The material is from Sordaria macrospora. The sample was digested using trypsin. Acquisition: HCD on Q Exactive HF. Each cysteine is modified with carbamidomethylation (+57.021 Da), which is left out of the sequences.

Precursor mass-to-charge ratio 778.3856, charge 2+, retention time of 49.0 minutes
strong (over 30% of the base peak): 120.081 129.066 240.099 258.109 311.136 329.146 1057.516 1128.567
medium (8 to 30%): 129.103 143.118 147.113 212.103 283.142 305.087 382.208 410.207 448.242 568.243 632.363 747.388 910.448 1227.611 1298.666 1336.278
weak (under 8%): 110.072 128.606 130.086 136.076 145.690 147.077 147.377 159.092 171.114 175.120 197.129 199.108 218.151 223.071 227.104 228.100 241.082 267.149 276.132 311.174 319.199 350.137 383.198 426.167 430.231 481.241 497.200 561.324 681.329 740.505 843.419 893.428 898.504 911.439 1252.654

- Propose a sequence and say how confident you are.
  EQAVAFYDAIETAK (very high, 99%)

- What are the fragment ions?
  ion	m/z
immonium F	120.081
y1-H2O	129.103
y1-NH3	130.086
immonium Y	136.076
internal AV-CO	143.118
y1	147.113
internal AV	171.114
y2	218.151
b2-H2O	240.099
b2-NH3	241.082
b2	258.109
b3-H2O	311.136
y3	319.199
b3	329.146
internal YDA	350.137
b4-H2O	410.207
internal FYD	426.167
y4-H2O	430.231
y4	448.242
b5-H2O	481.241
y5	561.324
y6	632.363
y7	747.388
y8-NH3	893.428
y8	910.448
y9	1057.516
y10	1128.567
y12	1298.666